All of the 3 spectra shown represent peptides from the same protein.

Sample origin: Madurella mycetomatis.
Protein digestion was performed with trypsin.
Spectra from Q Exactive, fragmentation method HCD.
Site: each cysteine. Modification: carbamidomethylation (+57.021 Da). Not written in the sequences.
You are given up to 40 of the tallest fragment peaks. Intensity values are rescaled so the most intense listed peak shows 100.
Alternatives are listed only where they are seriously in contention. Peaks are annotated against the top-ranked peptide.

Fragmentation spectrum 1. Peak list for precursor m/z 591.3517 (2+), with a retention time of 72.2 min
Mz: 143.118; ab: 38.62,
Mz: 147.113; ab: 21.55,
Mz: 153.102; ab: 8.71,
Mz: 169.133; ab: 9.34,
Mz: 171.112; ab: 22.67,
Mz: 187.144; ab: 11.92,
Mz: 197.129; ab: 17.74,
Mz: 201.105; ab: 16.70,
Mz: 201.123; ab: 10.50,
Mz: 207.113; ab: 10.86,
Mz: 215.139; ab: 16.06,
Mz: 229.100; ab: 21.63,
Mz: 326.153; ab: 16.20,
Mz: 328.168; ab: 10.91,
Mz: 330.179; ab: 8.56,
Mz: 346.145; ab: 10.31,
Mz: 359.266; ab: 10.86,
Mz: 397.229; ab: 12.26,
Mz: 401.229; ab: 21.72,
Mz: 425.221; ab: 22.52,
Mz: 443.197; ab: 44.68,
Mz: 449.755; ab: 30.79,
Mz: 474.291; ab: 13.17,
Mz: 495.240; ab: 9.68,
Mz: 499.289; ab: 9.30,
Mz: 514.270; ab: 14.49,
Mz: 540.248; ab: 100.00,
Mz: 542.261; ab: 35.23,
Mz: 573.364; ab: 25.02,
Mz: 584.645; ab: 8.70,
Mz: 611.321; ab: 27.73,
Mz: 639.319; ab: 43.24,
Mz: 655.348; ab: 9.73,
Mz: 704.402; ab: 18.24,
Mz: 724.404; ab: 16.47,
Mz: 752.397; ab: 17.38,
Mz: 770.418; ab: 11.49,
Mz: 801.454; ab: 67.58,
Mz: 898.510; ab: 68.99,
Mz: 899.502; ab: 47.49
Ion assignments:
* 147.113 = y1
* 359.266 = y3
* 474.291 = y4
* 573.364 = y5
* 704.402 = y6
* 801.454 = y7
* 401.229 = y7++
* 898.510 = y8
* 449.755 = y8++
* 171.112 = b2
* 153.102 = b2-H2O
* 143.118 = a2
* 326.153 = internal PPM
* 328.168 = internal PMV
* 346.145 = internal MVD
* 425.221 = internal PPMV
* 443.197 = internal PMVD
* 540.248 = internal PPMVD
* 542.261 = internal PMVDV
* 639.319 = internal PPMVDV
* 655.348 = internal PMVDVL
Potential peptides:
1) GLIPPMVDVLK (99%)

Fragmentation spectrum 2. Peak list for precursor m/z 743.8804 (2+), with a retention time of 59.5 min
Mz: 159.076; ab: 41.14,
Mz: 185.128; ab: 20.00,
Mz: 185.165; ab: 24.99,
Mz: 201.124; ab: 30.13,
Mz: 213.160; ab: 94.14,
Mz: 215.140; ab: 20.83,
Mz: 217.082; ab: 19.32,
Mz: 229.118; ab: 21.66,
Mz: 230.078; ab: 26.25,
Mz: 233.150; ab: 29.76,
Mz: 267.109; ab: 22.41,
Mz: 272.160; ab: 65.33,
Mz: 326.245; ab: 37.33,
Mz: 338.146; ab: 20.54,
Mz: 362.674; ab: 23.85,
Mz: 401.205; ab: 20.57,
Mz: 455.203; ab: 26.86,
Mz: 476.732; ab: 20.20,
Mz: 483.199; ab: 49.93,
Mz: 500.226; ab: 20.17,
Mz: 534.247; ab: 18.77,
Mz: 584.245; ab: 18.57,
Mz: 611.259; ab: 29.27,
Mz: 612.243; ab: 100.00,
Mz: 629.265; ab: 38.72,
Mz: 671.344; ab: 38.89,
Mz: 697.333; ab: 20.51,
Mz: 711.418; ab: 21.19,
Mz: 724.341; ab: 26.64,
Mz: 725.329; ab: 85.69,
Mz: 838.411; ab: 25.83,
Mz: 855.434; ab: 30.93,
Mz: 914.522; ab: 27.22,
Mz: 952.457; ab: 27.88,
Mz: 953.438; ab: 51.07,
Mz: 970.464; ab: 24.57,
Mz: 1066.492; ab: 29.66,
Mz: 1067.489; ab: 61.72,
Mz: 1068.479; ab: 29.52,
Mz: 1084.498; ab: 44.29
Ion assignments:
* 233.150 = y2
* 500.226 = b4
* 629.265 = b5
* 855.434 = b7
* 970.464 = b8
* 1084.498 = b9
* 215.140 = y2-H2O
* 272.160 = y3-H2O
* 671.344 = y12-NH3++
* 483.199 = b4-NH3
* 611.259 = b5-H2O
* 612.243 = b5-NH3
* 724.341 = b6-H2O
* 725.329 = b6-NH3
* 362.674 = b6-H2O++
* 838.411 = b7-NH3
* 952.457 = b8-H2O
* 953.438 = b8-NH3
* 476.732 = b8-H2O++
* 1066.492 = b9-H2O
* 1067.489 = b9-NH3
* 534.247 = b9-NH3++
* 159.076 = internal GT
* 201.124 = internal ID-CO
* 229.118 = internal ID
* 230.078 = internal DN
* 267.109 = internal HE
* 338.146 = internal AHE
Potential peptides:
1) QYAHELIDNIGTL (99%)

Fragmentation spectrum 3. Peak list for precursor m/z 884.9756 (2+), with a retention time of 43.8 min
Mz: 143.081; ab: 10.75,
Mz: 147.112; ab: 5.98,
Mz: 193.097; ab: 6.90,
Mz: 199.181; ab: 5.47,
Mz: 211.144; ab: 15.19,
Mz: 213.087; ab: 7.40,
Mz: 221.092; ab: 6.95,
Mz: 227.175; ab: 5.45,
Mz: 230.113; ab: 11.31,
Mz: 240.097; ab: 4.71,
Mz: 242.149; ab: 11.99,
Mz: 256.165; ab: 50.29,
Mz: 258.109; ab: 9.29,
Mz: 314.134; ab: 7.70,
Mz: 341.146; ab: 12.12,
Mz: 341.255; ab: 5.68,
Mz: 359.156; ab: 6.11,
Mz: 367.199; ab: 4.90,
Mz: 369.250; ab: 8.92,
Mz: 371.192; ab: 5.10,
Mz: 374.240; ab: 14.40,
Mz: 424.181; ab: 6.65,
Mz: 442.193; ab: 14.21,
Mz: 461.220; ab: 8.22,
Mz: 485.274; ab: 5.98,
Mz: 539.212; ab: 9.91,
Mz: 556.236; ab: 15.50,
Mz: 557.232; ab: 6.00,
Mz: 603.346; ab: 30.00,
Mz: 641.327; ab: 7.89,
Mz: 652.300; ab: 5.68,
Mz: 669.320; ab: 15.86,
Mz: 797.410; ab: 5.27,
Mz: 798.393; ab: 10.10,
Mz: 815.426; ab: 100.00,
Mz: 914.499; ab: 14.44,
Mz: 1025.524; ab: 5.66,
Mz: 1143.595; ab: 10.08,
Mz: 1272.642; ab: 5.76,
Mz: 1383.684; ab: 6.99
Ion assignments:
* 147.112 = y1
* 374.240 = y3
* 603.346 = y5
* 815.426 = y7
* 914.499 = y8
* 1143.595 = y10
* 1272.642 = y11
* 143.081 = b2
* 256.165 = b3
* 369.250 = b4
* 485.274 = y4-NH3
* 797.410 = y7-H2O
* 798.393 = y7-NH3
* 1025.524 = y9-NH3
* 1383.684 = y12-NH3
* 341.255 = a4
* 199.181 = internal LL-CO
* 213.087 = internal PD
* 227.175 = internal LL
* 230.113 = internal TQ
* 240.097 = internal QE-H2O
* 242.149 = internal LQ
* 258.109 = internal QE
* 314.134 = internal PDT
* 341.146 = internal QET-H2O
* 359.156 = internal QET
* 371.192 = internal LQE
* 442.193 = internal PDTQ
* 556.236 = internal PDTQN
* 669.320 = internal PDTQNL
Potential peptides:
1) AALLQETQVPDTQNLK (99%)

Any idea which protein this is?
Importin subunit beta-4 (MMYC01_200851, A0A175WGT3).

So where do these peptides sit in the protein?
AALLQETQVPDTQNLK (7-22), GLIPPMVDVLK (207-217), QYAHELIDNIGTL (476-488).

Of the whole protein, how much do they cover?
4% of the sequence (40 out of 1096 residues).